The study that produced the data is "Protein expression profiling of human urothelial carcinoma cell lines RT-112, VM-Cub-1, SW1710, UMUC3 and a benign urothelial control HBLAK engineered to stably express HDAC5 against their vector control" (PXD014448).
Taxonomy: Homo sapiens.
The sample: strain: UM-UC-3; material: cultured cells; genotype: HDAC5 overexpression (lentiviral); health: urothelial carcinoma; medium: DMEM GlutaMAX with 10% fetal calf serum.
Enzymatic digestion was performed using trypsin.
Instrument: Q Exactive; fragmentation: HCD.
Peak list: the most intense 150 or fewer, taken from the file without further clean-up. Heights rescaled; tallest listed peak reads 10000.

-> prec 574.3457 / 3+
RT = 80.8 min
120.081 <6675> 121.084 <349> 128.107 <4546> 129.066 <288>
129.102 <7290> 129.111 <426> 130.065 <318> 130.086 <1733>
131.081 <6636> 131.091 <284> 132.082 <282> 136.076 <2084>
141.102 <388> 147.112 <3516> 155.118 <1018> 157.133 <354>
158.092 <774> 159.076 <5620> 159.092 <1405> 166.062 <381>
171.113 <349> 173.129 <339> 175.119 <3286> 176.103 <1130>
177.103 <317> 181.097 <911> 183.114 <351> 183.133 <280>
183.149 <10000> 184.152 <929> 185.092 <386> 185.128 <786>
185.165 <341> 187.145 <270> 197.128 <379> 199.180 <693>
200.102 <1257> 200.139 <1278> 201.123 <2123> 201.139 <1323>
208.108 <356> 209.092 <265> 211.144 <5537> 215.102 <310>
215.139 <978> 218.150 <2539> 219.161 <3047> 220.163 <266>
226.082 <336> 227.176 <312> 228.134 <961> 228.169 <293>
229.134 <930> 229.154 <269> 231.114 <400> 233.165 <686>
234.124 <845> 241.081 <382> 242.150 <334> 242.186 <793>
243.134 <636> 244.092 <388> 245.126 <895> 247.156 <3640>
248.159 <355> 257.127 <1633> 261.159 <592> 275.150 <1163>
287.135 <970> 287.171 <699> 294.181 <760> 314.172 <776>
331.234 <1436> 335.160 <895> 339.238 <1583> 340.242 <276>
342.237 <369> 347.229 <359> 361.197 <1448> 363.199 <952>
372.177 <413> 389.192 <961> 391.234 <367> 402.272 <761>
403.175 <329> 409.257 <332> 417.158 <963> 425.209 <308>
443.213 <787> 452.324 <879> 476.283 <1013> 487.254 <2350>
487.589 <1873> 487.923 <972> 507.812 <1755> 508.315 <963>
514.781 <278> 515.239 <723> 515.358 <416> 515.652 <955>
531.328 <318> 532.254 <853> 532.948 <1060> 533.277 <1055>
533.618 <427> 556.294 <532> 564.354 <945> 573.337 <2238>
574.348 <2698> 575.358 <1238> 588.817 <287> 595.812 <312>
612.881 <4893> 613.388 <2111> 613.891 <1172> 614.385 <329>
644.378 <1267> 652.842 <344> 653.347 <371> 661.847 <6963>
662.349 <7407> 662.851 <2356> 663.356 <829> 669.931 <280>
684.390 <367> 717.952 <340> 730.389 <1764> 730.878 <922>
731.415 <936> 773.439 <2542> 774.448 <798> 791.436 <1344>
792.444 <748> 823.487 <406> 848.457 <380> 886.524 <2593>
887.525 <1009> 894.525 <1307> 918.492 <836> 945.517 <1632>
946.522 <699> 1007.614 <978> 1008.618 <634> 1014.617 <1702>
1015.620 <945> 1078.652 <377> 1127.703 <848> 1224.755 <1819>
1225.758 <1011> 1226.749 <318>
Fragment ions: 129.10 y(1)-18 | 130.09 y(1)-17 | 131.08 a(2) | 131.09 y(1)-17+i | 147.11 y(1) | 159.08 b(2) | 200.14 y(2)-18 | 201.12 y(2)-17 | 218.15 y(2) | 287.14 b(3) | 314.17 internal ELA | 331.23 y(3) | 339.24 internal PLK | 340.24 internal PLK+i | 372.18 internal IEE | 402.27 y(4) | 443.21 internal EELA | 452.32 internal LPLK | 507.81 y(9)(2+) | 508.32 y(9)(2+)+i | 515.36 y(5) | 564.35 y(10)(2+) | 574.35 p(3+) | 612.88 y(11)(2+) | 613.39 y(11)(2+)+i | 613.89 y(11)(2+)+2i | 717.95 y(13)(2+) | 773.44 y(7) | 774.45 y(7)+i | 886.52 y(8) | 887.53 y(8)+i | 1014.62 y(9) | 1015.62 y(9)+i | 1127.70 y(10) | 1224.76 y(11) | 1225.76 y(11)+i
First choice: SAQPLPLKIEELALAK [99%]
Mods: none
Share of listed intensity explained: 34%
Protein: Apoptotic chromatin condensation inducer in the nucleus (ACIN1, Q9UKV3)
Position in protein: 525-540
Neutral mass: 1720.015 Da